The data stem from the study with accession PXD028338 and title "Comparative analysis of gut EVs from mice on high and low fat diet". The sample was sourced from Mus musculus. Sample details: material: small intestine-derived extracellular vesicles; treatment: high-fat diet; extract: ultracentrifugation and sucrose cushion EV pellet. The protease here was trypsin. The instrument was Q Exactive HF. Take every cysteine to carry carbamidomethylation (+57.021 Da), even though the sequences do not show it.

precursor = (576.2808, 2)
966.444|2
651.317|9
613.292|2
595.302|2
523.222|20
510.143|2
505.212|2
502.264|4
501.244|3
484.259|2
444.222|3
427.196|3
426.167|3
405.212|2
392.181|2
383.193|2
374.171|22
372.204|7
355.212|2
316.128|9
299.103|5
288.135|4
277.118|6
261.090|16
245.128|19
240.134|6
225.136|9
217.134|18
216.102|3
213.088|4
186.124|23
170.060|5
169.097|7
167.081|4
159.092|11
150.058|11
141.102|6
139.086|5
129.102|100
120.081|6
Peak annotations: 150.058 y1 +M, 426.167 y3 +FE, 523.222 y4 +P, 651.317 y5 +K, 966.444 y7 +WE, 186.124 b2 +GK, 372.204 b3 +W, 501.244 b4 +E, 261.090 y2-H2O, 505.212 y4-H2O, 169.097 b2-NH3, 374.171 int. PFE, 444.222 int. KWE, 502.264 int. EKPF, 120.081 imm F, 159.092 imm W
Sequence: GKWEKPFEM
Confidence: high, 99%
Modifications: none
Formula: C54H78N12O14S
Explained intensity: 40%
Cleavages seen: 6 of 8
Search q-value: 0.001
Protein's organism: Bos taurus
Neutral mass: 1150.547 Da
Peptide ends: one end was not made by the enzyme